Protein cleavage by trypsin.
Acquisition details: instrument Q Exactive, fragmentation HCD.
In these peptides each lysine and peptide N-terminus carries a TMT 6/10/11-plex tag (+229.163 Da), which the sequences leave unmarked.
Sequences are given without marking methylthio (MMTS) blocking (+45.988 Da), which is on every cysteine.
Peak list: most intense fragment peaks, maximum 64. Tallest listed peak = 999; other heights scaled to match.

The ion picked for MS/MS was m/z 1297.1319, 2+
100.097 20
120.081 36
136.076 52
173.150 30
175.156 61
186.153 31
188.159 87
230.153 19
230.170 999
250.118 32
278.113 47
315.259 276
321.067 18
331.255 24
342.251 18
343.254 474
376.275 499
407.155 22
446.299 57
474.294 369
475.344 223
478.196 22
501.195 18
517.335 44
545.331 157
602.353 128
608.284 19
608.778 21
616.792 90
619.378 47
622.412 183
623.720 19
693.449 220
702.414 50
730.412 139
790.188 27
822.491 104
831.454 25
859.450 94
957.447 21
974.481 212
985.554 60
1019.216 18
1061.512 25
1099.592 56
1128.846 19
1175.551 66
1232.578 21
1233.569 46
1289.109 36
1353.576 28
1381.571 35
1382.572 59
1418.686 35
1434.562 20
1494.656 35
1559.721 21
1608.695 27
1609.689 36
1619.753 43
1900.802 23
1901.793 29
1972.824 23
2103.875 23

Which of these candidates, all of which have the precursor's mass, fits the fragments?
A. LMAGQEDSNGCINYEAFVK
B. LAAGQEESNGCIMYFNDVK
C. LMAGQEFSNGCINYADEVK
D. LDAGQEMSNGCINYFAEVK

A, LMAGQEDSNGCINYEAFVK.

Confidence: 99%
Annotation: 120.081 is imm F, 136.076 is imm Y, 230.170 is whole tag, 250.118 is int NY-28, 278.113 is int NY, 315.259 is a1, 321.067 is int NGC, 343.254 is b1, 376.275 is y1, 407.155 is int NYE, 446.299 is a2, 474.294 is b2, 475.344 is y2, 478.196 is int NYEA, 517.335 is a3, 545.331 is b3, 602.353 is b4, 622.412 is y3, 693.449 is y4, 702.414 is a5, 730.412 is b5, 822.491 is y5, 831.454 is a6, 859.450 is b6, 957.447 is b7-17, 974.481 is b7, 985.554 is y6, 1061.512 is b8, 1099.592 is y7, 1175.551 is b9, 1232.578 is b10, 1353.576 is a11, 1381.571 is b11, 1494.656 is b12, 1608.695 is b13, 1609.689 is b13 iso1, 1900.802 is b15, 1901.793 is b15 iso1